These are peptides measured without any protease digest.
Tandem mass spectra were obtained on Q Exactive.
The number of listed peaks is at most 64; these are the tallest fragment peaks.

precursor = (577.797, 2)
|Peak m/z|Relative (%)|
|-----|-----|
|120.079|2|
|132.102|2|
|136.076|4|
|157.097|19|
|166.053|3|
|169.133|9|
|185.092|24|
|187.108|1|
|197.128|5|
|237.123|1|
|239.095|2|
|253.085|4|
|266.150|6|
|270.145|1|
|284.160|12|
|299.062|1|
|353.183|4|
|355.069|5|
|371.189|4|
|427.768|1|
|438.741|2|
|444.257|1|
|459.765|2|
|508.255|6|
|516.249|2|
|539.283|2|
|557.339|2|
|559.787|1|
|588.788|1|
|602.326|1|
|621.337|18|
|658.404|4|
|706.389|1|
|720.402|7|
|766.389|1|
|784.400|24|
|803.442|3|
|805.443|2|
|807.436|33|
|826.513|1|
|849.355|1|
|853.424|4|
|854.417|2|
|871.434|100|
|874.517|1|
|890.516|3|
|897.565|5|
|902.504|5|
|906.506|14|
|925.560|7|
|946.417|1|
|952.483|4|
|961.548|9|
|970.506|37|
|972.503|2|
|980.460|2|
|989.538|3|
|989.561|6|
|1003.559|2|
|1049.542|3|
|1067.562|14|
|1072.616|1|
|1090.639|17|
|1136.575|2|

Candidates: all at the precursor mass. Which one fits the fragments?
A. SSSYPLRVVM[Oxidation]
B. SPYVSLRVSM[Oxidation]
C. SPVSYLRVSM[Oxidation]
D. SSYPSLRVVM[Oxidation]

C; SPVSYLRVSM[Oxidation].

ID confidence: 99%
What each peak is: 136.076: Imm-Y, 157.097: a2, 166.053: y1, 169.133: int. PV-CO, 185.092: b2, 187.108: int. VS, 197.128: int. PV, 253.085: y2, 266.150: b3-H2O, 284.160: b3, 353.183: b4-H2O, 371.189: b4, 444.257: y4-CH4SO, 508.255: y4, 516.249: b5-H2O, 557.339: y5-CH4SO, 621.337: y5, 720.402: y6-CH4SO, 766.389: y6-H2O, 784.400: y6, 803.442: b7, 807.436: y7-CH4SO, 853.424: y7-H2O, 854.417: y7-NH3, 871.434: y7, 874.517: a8, 902.504: b8, 906.506: y8-CH4SO, 952.483: y8-H2O, 961.548: a9, 970.506: y8, 972.503: b9-NH3, 989.538: b9, 1003.559: y9-CH4SO, 1049.542: y9-H2O, 1067.562: y9